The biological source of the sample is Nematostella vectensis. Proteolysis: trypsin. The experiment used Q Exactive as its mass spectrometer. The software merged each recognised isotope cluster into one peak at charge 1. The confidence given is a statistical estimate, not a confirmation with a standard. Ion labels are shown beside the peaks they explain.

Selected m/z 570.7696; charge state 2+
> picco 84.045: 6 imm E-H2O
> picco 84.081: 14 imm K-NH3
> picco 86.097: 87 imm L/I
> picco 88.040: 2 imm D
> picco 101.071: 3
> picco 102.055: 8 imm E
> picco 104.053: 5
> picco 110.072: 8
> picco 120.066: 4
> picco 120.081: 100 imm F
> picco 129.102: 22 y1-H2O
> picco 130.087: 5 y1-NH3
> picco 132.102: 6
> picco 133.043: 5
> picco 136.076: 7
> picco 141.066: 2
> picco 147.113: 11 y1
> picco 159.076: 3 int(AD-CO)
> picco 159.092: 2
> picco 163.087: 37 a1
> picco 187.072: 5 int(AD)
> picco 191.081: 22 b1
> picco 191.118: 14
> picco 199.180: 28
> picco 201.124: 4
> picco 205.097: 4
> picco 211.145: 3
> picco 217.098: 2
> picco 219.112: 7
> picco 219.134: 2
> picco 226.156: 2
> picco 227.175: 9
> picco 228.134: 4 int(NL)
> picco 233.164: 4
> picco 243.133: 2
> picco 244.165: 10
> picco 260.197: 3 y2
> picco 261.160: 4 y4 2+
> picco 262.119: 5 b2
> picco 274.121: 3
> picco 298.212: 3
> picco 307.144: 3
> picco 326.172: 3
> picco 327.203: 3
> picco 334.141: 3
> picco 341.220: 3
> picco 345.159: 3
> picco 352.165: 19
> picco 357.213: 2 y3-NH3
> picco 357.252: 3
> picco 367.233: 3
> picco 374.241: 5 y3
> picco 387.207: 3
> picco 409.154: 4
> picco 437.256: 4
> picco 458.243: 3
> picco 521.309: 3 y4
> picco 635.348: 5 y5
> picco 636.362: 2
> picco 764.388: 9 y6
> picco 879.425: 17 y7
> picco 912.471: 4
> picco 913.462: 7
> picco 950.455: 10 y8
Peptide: [Carbamyl]-FADENFNLK (0.90)
PTMs: carbamylation on the N-terminus
Calculated monoisotopic mass: 1139.5247 Da
Mass error: -0.1 ppm
Share of listed intensity explained: 65%
Bonds covered: 8 of 8
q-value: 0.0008
Protein match: Peptidyl-prolyl cis-trans isomerase (NEMVEDRAFT_v1g237586, A7SXN2)
Precursor neutral mass: 1139.525 Da